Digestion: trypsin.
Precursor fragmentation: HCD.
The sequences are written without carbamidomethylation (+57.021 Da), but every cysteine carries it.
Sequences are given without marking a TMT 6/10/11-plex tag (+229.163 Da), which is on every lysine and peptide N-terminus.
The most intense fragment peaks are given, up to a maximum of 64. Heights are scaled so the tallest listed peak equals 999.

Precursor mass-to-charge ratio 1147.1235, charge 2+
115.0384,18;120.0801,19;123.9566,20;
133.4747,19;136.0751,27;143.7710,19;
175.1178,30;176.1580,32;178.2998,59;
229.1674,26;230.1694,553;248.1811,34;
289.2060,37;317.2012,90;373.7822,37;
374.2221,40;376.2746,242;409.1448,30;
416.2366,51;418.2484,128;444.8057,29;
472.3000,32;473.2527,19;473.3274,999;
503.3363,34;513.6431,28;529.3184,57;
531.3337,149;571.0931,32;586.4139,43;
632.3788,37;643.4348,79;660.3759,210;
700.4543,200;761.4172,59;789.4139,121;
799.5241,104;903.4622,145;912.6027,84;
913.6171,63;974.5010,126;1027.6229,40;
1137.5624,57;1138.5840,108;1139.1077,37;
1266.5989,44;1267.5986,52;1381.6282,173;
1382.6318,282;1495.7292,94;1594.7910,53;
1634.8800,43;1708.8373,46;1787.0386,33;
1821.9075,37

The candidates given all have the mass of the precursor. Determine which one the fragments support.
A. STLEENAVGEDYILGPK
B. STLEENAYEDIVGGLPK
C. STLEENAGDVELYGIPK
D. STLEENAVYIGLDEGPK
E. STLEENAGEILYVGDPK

Answer: B, STLEENAYEDIVGGLPK. Per candidate, the matched b and y ions number 10 for A, 18 for B, 11 for C, 11 for D and 9 for E.

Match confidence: near certain, 99%
Interpreted peaks: y_2 (473.3274), tag ion (230.1694), b_10 13C (1382.6318), y_1 (376.2746), b_4 (660.3759), y_5 (700.4543), b_10 (1381.6282), b_3 (531.3337), b_6 (903.4622), b_2 (418.2484), b_7 (974.5010), b_5 (789.4139), y_6 (799.5241), b_1 (317.2012), y_7 (912.6027), y_4 (643.4348), a_5 (761.4172), b_8 (1137.5624), b_9 13C (1267.5986), b_9 (1266.5989), y_3 (586.4139), y_8 (1027.6229), a_4 (632.3788), a_1 (289.2060), a_3 (503.3363), immonium Y (136.0751)